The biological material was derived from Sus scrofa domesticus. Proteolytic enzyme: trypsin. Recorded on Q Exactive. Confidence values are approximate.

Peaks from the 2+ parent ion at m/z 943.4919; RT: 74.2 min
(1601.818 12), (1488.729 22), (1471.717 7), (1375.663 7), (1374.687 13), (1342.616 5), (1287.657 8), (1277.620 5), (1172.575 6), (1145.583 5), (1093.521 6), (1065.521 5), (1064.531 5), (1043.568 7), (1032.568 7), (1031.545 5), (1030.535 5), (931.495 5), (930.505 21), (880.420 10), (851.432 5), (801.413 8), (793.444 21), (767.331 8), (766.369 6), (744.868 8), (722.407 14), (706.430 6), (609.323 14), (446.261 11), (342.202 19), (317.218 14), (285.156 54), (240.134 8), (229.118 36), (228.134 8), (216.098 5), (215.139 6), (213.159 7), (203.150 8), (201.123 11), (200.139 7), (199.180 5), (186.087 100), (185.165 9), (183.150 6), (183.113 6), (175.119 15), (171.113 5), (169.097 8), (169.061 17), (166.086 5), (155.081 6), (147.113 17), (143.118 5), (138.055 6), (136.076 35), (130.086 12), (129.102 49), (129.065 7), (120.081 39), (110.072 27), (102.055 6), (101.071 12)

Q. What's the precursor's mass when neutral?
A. (m/z − 1.00728) × 2 = 1884.969 Da.

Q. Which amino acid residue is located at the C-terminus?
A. K = lysine.

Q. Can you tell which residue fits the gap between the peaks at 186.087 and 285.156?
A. The gap is 99.069, which matches valine (V), residue mass 99.068.

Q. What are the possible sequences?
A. GQVLNSDELHALYEGLK
Confidence: probable

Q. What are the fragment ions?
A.
101.071 immonium Q
102.055 immonium E
110.072 immonium H
129.102 y1-H2O
130.086 y1-NH3
136.076 immonium Y
143.118 internal GL-CO
147.113 y1
169.061 b2-NH3
171.113 internal GL
185.165 internal VL-CO
186.087 b2
200.139 internal QV-CO
213.159 internal VL
228.134 internal QV
285.156 b3
317.218 y3
446.261 y4
609.323 y5
722.407 y6
744.868 y13++
793.444 y7
801.413 y14++
930.505 y8
1093.521 b10
1287.657 y11
1374.687 y12
1471.717 y13-NH3
1488.729 y13
1601.818 y14